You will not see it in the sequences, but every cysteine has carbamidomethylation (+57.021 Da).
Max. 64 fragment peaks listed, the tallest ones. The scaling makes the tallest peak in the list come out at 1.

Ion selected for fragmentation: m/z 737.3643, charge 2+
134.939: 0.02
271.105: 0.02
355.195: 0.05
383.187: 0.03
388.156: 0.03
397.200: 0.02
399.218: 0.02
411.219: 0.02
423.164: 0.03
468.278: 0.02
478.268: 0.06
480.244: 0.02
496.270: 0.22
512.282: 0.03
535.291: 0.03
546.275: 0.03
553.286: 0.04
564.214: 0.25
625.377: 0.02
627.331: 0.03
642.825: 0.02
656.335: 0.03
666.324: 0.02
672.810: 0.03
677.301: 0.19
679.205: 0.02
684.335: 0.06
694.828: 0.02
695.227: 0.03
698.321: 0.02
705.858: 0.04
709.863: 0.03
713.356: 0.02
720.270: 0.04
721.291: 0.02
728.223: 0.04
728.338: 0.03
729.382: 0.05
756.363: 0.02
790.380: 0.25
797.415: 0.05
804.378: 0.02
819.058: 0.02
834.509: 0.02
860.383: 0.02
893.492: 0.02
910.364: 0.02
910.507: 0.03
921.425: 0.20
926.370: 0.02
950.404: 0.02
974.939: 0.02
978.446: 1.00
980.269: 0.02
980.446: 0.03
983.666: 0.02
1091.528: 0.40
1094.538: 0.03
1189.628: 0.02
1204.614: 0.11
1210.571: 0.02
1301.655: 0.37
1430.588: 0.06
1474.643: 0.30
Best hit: GDPILGMLLCNDR
Probability: 0.99
Chemical formula: C61H104N18O20S2; Precursor mass error: +1.7 ppm; Bonds covered: 8 of 12; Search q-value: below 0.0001; From protein: CN hydrolase domain-containing protein (PDIGIT_LOCUS1700, A0A9W4U4I1); Location: 207-219; Observed mass: 1472.714 Da
Fragment matches: {"355.195": "a4", "383.187": "b4", "468.278": "a5", "478.268": "b5-H2O", "496.270": "b5", "535.291": "b6-H2O", "546.275": "y9 2+", "553.286": "b6", "564.214": "y4", "642.825": "y11-NH3 2+", "666.324": "b7-H2O", "677.301": "y5", "684.335": "b7", "790.380": "y6", "797.415": "b8", "910.507": "b9", "921.425": "y7", "978.446": "y8", "1091.528": "y9", "1204.614": "y10", "1301.655": "y11"}

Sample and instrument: The sample was sourced from Periconia digitata. Protease for the digest: trypsin. Acquired on timsTOF Pro.